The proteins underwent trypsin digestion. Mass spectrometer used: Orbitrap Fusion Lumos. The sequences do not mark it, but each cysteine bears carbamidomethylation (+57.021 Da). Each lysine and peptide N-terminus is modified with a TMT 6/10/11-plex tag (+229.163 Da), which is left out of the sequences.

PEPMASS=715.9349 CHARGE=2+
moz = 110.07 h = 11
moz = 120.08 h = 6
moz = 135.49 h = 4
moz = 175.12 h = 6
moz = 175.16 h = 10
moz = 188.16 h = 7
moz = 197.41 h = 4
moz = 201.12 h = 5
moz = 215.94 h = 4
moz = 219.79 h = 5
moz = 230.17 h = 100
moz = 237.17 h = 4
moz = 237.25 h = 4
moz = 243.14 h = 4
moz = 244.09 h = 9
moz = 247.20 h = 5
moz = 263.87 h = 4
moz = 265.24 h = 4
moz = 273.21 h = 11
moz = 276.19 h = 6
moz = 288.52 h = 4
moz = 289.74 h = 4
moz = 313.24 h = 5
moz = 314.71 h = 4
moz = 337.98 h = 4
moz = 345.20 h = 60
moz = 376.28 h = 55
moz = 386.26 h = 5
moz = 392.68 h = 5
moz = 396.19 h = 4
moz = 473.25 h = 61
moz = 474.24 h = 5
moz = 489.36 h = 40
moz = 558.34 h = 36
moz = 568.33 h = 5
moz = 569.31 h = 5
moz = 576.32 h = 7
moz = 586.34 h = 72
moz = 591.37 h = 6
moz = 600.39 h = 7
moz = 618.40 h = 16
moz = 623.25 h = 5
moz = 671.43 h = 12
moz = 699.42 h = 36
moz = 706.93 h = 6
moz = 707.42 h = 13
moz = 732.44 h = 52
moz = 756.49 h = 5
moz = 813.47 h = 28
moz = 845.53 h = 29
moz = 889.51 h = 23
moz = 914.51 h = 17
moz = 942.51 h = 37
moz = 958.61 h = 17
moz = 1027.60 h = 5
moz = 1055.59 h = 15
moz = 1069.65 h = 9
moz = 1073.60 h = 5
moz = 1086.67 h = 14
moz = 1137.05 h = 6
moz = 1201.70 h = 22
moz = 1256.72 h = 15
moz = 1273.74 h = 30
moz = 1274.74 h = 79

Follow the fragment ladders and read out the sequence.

The uncharged mass of the precursor at m/z 715.9349 (2+) is 1429.855 Da.

The y ions, taken from the C-terminus, build up from water plus a proton (19.018):
y1 376.28: +357.26 = K(+229.16)
y2 489.36: +113.08 = L/I
y3 618.40: +129.04 = E
y4 732.44: +114.04 = N
y5 845.53: +113.09 = L/I
y6 958.61: +113.08 = L/I
y7 1086.67: +128.06 = Q
From the final y ion to the full peptide (MH+): 344.19 = D with the terminal +229.16

Start at 1.007 (a proton) and follow the b series from the N-terminus:
b1 345.20: +344.19 = D with the terminal +229.16
b2 473.25: +128.05 = Q
b3 586.34: +113.09 = L/I
b4 699.42: +113.08 = L/I
b5 813.47: +114.05 = N
b6 942.51: +129.04 = E
b7 1055.59: +113.08 = L/I
The last b ion falls 357.26 short of MH+ minus water, which corresponds to K(+229.16)

The matched peptide is DQLINELK, calculated mass 1429.855 Da. Caveat: nothing in these steps tells L from I.

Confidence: firm
Peaks accounted for:
230.17 cleaved tag
244.09 int NE
345.20 b1
376.28 y1
473.25 b2
489.36 y2
558.34 a3
568.33 b3-H2O
569.31 b3-NH3
586.34 b3
600.39 y3-H2O
618.40 y3
671.43 a4
699.42 b4
706.93 p-H2O(2+)
707.42 p-NH3(2+)
732.44 y4
813.47 b5
845.53 y5
914.51 a6
942.51 b6
958.61 y6
1027.60 a7
1055.59 b7
1069.65 y7-NH3
1086.67 y7